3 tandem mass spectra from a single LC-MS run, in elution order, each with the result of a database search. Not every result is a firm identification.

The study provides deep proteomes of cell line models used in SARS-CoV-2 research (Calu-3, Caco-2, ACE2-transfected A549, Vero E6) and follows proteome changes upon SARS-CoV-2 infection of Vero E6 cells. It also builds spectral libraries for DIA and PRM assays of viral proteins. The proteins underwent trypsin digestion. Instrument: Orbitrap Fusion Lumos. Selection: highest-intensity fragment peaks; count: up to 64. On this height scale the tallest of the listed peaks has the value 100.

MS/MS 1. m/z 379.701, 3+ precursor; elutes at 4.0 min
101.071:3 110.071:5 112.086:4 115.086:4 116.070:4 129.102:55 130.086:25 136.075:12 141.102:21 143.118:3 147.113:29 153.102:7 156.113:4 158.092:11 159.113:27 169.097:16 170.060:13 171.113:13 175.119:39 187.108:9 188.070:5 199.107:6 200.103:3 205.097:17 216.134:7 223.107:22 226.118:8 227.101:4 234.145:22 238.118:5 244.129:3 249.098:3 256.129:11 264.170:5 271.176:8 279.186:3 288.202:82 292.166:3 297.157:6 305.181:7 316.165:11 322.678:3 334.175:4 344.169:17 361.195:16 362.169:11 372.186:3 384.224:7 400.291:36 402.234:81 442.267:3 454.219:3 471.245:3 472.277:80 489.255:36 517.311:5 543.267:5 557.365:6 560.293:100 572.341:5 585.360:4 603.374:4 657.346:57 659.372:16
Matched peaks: none made
Candidate: no peptide assigned

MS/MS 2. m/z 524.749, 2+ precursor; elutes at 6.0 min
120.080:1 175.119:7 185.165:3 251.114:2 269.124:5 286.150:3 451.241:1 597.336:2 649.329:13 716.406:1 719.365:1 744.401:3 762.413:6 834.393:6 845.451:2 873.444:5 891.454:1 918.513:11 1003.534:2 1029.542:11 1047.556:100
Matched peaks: none made
Candidate: unidentified
Several fragments fit a peptide of similar m/z: ERIPTFER, charge 2, m/z 524.28; its peaks: y1 175.12, b2 286.15, b5 597.34, y5 649.33, b6 744.40, y6 762.41, b7 873.44, y7 918.51

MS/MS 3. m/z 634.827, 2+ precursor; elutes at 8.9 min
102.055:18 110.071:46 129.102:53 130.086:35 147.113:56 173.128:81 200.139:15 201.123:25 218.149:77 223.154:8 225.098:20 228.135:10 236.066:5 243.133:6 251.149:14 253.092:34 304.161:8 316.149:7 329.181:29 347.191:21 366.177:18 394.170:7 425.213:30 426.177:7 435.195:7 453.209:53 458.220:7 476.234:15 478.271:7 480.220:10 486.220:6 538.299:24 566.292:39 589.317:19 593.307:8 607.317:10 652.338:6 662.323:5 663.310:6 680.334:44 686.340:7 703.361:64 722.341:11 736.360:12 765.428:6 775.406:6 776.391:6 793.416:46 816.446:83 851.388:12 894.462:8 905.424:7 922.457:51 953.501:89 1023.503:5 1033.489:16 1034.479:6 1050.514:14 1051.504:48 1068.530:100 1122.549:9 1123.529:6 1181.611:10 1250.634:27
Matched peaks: none made
Candidate: not identified